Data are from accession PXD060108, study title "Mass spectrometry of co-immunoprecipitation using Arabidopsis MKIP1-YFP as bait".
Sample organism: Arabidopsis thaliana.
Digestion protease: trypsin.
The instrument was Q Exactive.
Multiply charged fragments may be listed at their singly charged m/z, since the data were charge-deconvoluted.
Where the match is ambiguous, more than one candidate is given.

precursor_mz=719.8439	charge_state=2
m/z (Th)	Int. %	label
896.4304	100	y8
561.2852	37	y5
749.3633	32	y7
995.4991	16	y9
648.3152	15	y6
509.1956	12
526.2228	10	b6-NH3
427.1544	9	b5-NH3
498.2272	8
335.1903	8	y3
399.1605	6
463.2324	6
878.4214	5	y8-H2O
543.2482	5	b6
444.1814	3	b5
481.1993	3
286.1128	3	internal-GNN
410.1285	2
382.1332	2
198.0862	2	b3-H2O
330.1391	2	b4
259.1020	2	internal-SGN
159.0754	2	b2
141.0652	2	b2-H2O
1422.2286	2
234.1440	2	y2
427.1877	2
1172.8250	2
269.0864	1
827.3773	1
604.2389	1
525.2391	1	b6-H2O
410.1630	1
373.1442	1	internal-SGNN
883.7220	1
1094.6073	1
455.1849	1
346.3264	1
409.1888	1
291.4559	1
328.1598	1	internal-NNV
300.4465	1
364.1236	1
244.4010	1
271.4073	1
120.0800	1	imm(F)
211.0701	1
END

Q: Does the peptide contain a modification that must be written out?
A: Negative.

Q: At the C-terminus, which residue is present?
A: Lysine (K)

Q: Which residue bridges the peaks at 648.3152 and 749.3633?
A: The gap amounts to 101.0481; the matching residue is threonine (T) at residue mass 101.0477.

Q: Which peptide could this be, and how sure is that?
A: {"ASGNNVFTSPETSK": 0.99}

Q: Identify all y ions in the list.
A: y2, y3, y5, y6, y7, y8 and y9.

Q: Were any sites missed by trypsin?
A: Missed sites: 0.

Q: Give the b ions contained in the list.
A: b2, b4, b5 and b6.